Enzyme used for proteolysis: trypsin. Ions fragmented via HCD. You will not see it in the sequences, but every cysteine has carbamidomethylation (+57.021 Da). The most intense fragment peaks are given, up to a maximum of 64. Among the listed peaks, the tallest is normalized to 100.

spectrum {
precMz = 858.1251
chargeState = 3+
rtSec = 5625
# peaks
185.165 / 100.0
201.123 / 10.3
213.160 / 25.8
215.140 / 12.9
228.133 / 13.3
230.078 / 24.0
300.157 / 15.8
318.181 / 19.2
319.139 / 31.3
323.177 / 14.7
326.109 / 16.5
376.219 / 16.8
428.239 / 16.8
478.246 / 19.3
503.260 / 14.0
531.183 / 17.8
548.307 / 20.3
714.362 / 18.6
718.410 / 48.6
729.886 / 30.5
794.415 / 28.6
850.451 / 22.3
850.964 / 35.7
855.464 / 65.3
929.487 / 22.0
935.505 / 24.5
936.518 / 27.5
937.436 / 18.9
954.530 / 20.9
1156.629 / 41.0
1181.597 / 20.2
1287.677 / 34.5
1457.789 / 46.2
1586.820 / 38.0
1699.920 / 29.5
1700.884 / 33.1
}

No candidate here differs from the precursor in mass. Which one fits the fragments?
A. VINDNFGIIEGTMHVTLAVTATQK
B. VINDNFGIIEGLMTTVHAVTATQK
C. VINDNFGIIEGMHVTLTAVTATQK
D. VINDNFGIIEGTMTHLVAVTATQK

B, that is, VINDNFGIIEGLMTTVHAVTATQK. Matched ions (b and y): 9 for A, 14 for B, 9 for C and 9 for D.

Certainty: secure
Labelled peaks: y3 +TQK (376.219); y5 +TA (548.307); y7 +AV (718.410); y8 +H (855.464); y8^2 (428.239); y9 +V (954.530); y11 +TT (1156.629); y12 +M (1287.677); y14 +GL (1457.789); y15 +E (1586.820); y16 +I (1699.920); y16^2 (850.451); y18^2 +GI (935.505); b2 +VI (213.160); y9-H2O (936.518); b16-NH3 (1700.884); a2 (185.165); internal TV (201.123); internal IN (228.133); internal ND (230.078); internal IEG (300.157); internal FGI (318.181); internal NFG (319.139)